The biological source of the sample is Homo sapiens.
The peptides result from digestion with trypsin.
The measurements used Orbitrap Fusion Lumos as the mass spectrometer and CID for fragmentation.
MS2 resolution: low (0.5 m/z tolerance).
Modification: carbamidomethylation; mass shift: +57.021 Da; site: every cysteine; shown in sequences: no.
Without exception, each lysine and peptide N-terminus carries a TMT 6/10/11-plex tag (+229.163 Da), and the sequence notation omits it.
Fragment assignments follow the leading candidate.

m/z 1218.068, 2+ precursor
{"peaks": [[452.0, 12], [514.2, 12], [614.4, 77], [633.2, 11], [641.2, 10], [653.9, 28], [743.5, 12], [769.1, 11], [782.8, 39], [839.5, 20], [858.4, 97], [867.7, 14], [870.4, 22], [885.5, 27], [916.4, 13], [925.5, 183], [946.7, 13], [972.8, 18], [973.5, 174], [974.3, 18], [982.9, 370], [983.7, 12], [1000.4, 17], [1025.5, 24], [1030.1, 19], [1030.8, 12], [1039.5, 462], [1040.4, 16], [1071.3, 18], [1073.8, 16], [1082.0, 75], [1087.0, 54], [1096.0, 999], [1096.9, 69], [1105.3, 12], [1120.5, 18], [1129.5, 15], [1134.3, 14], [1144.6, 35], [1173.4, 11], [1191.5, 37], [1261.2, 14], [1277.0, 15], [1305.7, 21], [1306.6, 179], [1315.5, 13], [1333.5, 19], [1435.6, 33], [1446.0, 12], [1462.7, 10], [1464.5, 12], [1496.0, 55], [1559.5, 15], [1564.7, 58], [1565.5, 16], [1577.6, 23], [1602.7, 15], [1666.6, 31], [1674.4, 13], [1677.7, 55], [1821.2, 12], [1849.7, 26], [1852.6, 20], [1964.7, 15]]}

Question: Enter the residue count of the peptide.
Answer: 19 amino acid residues.

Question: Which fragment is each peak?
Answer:
m/z 1577.6: y14
m/z 614.4: b3
m/z 858.4: b5
m/z 973.5: b6
m/z 1191.5: b8
m/z 1306.6: b9
m/z 653.9: b9^2
m/z 1435.6: b10
m/z 1564.7: b11
m/z 782.8: b11^2
m/z 1677.7: b12
m/z 1849.7: b14
m/z 925.5: b14^2
m/z 982.9: b15^2
m/z 1039.5: b16^2
m/z 1096.0: b17^2
m/z 1144.6: b18^2
m/z 1087.0: b17-H2O^2
m/z 1565.5: b11 M+1

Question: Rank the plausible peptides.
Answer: RIDEDDFADEELGDDLLPE
Probability: 99%
Could also be: -

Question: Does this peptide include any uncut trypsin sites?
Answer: The missed-cleavage count is 1, with no cut after R1.